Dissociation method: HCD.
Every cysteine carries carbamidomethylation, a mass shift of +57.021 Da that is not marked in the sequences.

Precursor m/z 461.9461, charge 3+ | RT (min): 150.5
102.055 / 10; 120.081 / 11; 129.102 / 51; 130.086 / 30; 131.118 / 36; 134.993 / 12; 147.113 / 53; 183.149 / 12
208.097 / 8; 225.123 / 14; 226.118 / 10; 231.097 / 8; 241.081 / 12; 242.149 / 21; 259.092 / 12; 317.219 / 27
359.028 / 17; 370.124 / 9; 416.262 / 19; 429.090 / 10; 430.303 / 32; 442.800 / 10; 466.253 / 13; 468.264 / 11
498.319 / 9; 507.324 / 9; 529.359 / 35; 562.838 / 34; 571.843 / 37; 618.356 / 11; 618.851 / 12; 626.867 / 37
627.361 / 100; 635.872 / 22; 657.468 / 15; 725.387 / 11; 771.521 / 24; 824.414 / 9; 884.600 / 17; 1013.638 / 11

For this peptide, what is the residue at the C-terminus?
K, that is, lysine.

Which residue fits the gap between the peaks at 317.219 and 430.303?
Peak-to-peak difference 113.084; matches leucine or isoleucine (L/I), residue mass 113.084.

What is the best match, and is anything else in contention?
LQEELNKVLGIK
Estimated confidence: secure, 99%

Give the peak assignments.
147.113 is y_1+, 317.219 is y_3+, 430.303 is y_4+, 657.468 is y_6+, 884.600 is y_8+, 442.800 is y_8++, 1013.638 is y_9+, 507.324 is y_9++, 571.843 is y_10++, 635.872 is y_11++, 242.149 is b_2+, 129.102 is y_1-H2O+, 130.086 is y_1-NH3+, 498.319 is y_9-H2O++, 562.838 is y_10-H2O++, 626.867 is y_11-H2O++, 627.361 is y_11-NH3++, 225.123 is b_2-NH3+, 231.097 is internal EE-CO, 241.081 is internal EE-H2O, 259.092 is internal EE, 102.055 is immonium E

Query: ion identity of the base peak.
The signal at m/z 627.361 corresponds to y_11-NH3++, namely the last 11 residues (QEELNKVLGIK), charge 2+ after loss of ammonia.

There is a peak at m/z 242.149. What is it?
The peak at m/z 242.149 is the ion b_2+, which here means the first 2 residues (LQ), charge 1+.

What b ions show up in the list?
b2.

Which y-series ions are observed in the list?
y1, y3, y4, y6, y8, y9, y10 and y11.